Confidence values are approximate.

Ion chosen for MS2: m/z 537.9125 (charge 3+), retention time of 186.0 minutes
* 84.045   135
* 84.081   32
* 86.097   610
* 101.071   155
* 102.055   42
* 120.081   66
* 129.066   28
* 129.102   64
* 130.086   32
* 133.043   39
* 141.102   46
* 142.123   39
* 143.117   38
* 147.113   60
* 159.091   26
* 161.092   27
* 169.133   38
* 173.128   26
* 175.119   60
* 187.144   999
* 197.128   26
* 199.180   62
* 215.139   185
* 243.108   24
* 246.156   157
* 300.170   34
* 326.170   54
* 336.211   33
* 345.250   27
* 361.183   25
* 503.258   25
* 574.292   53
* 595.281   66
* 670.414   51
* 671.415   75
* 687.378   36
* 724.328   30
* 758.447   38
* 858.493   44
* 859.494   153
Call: IWGVGSQC(+57.02)ESFDAR (90%)
Modifications: carbamidomethylation on C8; Elemental formula: C69H102N20O23S; Precursor mass error: +0.6 ppm; Intensity explained: 38%; Backbone bonds with an ion: 6 of 13; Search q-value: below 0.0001; From protein: Aminopeptidase (TRIADDRAFT_63531, B3RHX6); Order not shown by the fragments: I1-W2, G3-C8, S10-F11
Fragment ions: imm(E-H2O) at 84.045, imm(L/I) at 86.097, imm(Q) at 101.071, imm(E) at 102.055, imm(F) at 120.081, imm(C(cam)) at 133.043, imm(W) at 159.091, y1 at 175.119, y2 at 246.156, b2 at 300.170, y3 at 361.183, y5 at 595.281, y6 at 724.328

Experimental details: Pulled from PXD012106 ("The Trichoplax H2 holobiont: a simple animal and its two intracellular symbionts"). The sample was sourced from Trichoplax sp. H2. Experimental condition: material: whole animals. Proteins were cut into peptides with trypsin. The fragmentation method was HCD, and the measurements were made on Q Exactive.